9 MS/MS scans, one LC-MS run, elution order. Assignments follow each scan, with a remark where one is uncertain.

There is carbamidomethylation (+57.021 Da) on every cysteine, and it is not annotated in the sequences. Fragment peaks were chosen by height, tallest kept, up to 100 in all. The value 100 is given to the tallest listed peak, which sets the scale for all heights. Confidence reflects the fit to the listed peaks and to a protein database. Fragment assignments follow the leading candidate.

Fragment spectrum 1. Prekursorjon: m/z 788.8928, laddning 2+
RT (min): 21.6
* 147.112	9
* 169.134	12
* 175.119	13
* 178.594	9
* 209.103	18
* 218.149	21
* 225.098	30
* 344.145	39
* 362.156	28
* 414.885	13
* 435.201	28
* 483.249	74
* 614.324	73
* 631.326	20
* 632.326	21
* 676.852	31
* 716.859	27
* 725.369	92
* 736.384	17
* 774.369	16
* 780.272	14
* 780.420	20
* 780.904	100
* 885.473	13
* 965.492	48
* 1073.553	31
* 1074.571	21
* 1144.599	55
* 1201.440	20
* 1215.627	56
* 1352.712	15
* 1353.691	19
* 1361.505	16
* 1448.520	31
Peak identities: y1 (175.119); b2 (225.098); b3-H2O (344.145); b3 (362.156); y14^2 (676.852); y15-H2O^2 (736.384); y9 (885.473); y11 (1073.553); y12 (1144.599); y13 (1215.627)
Matches:
- SHHAASTTTAPTPAAR (good)
Monoisotopic mass: 1575.7754 Da
Share of listed intensity explained: 30%

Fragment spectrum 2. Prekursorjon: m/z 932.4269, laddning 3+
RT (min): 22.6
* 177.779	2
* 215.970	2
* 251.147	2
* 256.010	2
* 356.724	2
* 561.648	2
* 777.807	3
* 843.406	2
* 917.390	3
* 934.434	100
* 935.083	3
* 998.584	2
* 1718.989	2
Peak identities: b20^2 (934.434)
Matches:
- SASAPAAEGEGTPTQPASEKEPEM(+15.99)PGPR (tentative)

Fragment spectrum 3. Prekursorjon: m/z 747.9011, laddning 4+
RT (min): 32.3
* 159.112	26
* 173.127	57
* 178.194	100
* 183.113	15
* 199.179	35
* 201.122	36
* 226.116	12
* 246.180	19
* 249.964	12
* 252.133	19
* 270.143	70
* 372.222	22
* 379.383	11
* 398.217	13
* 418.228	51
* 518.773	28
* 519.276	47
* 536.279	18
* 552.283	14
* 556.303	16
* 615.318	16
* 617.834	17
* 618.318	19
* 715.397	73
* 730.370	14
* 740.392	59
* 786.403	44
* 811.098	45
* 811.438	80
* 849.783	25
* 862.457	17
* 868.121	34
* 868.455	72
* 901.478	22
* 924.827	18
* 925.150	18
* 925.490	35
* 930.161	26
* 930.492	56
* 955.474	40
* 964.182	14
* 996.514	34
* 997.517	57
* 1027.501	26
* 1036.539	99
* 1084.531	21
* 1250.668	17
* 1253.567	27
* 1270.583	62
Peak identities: a2 (173.127); b2-H2O (183.113); b2 (201.122); b3-H2O (270.143); y4 (418.228); y10^2 (518.773); y5 (519.276); int PSHTL (536.279); y7 (715.397); y15^2 (786.403); y23^3 (811.098); y23^3 isotope (811.438); y25^3 (868.121); y25^3 isotope (868.455); y27^3 (930.161); y27^3 isotope (930.492); y19^2 (996.514); y10 (1036.539); y12 (1250.668)
Matches:
- VTSVGNPTIKPHSVPSHTLPSHPVTPSSK (good)
Monoisotopic mass: 2987.5829 Da
Share of listed intensity explained: 53%

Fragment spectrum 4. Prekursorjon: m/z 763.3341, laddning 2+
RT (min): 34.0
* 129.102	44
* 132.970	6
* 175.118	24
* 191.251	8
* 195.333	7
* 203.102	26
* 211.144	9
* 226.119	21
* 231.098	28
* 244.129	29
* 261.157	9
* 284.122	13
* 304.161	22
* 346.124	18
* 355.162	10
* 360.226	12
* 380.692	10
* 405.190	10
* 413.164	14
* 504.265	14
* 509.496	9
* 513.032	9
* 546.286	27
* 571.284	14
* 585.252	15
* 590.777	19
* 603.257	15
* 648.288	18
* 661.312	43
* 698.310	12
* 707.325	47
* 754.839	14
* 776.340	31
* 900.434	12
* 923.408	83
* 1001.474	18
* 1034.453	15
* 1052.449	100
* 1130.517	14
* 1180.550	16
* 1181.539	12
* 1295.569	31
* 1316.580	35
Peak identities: y1 (175.118); a2 (203.102); b2 (231.098); int DK (244.129); y2 (304.161); b3 (346.124); y4 (546.286); b5-H2O (585.252); y9^2 (590.777); b5 (603.257); y10^2 (648.288); y5 (661.312); y6 (776.340); y7 (923.408); y8 (1052.449); y9 (1180.550); y10 (1295.569)
Matches:
- TEDKEFDDLEER (firm)
Monoisotopic mass: 1524.6580 Da
Share of listed intensity explained: 58%
Likely also present: IPGEETDTIQHMR [z=2] - b2 (211.144); y7 (900.434); y8 (1001.474); y9 (1130.517); y11 (1316.580)

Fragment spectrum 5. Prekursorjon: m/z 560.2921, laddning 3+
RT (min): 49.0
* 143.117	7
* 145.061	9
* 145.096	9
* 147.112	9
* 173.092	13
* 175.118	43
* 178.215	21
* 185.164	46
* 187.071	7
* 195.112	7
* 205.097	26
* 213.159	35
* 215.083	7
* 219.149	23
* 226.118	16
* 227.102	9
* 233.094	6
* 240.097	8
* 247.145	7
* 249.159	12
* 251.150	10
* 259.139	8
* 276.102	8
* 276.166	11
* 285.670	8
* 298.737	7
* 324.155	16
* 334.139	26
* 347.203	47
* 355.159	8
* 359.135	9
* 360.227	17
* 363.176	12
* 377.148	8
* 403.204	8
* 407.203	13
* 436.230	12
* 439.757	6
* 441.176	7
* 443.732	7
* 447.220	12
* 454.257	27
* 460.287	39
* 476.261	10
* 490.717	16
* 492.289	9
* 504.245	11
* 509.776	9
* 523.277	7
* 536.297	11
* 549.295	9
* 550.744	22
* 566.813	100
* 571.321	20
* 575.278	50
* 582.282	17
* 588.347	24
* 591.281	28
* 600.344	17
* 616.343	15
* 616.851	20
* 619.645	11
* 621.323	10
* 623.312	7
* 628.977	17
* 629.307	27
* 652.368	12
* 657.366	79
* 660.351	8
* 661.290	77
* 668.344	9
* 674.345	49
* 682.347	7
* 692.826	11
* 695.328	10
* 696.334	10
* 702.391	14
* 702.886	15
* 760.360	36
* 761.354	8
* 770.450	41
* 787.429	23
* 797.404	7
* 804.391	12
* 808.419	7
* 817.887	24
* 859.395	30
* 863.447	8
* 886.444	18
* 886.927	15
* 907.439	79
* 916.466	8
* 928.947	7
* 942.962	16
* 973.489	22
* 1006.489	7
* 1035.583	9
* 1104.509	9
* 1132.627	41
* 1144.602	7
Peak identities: b2 (145.061); y1 (175.118); b3 (276.102); b4-H2O (359.135); int PQH (363.176); b4 (377.148); int QHLG (436.230); y8^2 (454.257); int PQHL (476.261); y9-NH3^2 (509.776); y10^2 (566.813); y5 (600.344); y11^2 (616.343); y11^2 isotope (616.851); b13-H2O^2 (623.312); y6 (657.366); y13^2 (702.391); y13^2 isotope (702.886); y7 (770.450); y10 (1132.627)
Matches:
- SGMTAVPQHLGPSLQR (firm)
Monoisotopic mass: 1677.8621 Da
Share of listed intensity explained: 27%

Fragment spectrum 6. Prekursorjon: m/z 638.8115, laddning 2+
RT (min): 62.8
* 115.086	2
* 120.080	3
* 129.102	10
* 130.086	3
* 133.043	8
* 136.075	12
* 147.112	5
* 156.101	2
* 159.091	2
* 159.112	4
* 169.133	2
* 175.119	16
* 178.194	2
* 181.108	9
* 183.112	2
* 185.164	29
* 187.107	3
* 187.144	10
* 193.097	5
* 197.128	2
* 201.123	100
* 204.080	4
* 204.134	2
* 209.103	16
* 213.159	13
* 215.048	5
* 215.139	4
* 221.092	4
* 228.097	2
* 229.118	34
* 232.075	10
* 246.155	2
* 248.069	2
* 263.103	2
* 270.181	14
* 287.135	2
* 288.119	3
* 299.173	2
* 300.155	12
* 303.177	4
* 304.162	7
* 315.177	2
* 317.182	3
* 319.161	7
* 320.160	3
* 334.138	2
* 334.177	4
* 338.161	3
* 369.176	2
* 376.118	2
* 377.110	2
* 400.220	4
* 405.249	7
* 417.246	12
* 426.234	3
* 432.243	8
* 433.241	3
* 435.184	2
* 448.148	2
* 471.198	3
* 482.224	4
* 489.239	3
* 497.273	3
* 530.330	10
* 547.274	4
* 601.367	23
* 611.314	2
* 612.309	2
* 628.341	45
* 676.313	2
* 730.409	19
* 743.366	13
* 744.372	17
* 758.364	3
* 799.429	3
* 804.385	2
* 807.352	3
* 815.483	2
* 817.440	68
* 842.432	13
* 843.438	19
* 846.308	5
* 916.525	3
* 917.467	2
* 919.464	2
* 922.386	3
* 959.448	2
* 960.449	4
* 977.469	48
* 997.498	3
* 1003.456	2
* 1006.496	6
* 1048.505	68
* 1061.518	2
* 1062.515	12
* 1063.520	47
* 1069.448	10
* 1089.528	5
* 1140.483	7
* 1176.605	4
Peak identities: Imm-C(cam) (133.043); y1 (175.119); a2 (201.123); int AC-CO (204.080); b2 (229.118); int AC (232.075); int CS (248.069); y2-NH3 (287.135); int SEA (288.119); b3 (300.155); y2 (304.162); int CSE (377.110); y3-NH3 (400.220); y3 (417.246); int ACSE (448.148); y8^2 (489.239); y4 (530.330); y5 (601.367); y6 (730.409); y7-H2O (799.429); y7 (817.440); y8-NH3 (960.449); y8 (977.469); y9 (1048.505)
Matches:
- DIACSEALLER (firm)
Monoisotopic mass: 1275.6129 Da
Share of listed intensity explained: 50%
Likely also present: VLGYVDPVEAGR [z=2] - b2 (213.159); b3 (270.181); y3 (303.177); b4 (433.241); y6 (628.341); y7 (743.366); y8 (842.432); y10 (1062.515)

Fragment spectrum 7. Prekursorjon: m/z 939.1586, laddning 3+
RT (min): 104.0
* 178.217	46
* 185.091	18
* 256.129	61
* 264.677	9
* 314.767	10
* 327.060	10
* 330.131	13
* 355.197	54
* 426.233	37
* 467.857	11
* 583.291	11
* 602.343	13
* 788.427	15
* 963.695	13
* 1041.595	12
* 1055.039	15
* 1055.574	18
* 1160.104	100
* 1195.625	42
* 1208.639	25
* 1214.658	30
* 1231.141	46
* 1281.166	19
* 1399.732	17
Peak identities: b2 (185.091); b3 (256.129); int EEA (330.131); b4 (355.197); b5 (426.233); y23^2 (1055.039); y25^2 (1160.104); y26^2 (1195.625); y27^2 (1231.141)
Matches:
- (+42.01)-AAAVAAPLAAGGEEAAATTSVPGSPGLPGRR (tentative)

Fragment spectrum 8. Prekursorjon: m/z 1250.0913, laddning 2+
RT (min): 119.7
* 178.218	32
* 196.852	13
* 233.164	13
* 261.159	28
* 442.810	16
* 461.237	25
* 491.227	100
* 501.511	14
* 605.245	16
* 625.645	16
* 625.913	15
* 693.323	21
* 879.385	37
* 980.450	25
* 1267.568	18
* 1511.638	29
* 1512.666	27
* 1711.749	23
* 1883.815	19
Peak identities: a2 (233.164); b2 (261.159); b4 (461.237); y4 (491.227); y6 (693.323); y8 (879.385); y12 (1267.568); y14 (1511.638); y16 (1711.749)
Matches:
- LFEAVDLSIDESSLTGETTPCSK (good)
Monoisotopic mass: 2498.1734 Da
Share of listed intensity explained: 60%

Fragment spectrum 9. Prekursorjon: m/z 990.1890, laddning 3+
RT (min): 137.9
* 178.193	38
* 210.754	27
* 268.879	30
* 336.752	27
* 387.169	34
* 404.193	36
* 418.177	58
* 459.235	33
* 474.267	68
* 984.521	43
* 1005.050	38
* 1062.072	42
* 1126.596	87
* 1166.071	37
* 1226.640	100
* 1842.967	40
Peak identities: b3-NH3 (387.169); b3 (404.193); y4 (474.267); parent-NH3^3 (984.521); y18^2 (1005.050); y19^2 (1062.072); y20^2 (1126.596)
Matches:
- QFQLSIENLNQPVLLFGRPQGDGEIR (tentative)

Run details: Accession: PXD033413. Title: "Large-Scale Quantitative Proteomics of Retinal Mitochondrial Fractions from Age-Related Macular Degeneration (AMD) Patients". Sample species: Homo sapiens. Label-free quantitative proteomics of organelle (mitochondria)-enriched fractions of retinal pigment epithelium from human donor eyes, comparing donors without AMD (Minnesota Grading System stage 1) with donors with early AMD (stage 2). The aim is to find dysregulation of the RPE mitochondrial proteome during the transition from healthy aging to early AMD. RPE pellets freeze/thawed, differential centrifugation to organelle-enriched fraction; surfactant cocktail extraction, precipitation, on-pellet tryptic digestion; nano-LC (65 cm C18, 180 min) Orbitrap Fusion Lumos DDA, HCD, 240k MS1 (IonStar label-free). Recorded for this sample: material: retinal pigment epithelium, organelle-enriched fraction; clinical group: no AMD (Minnesota Grading System stage 1). Proteolytic enzyme: trypsin. What were the spectra measured on? Orbitrap Fusion Lumos.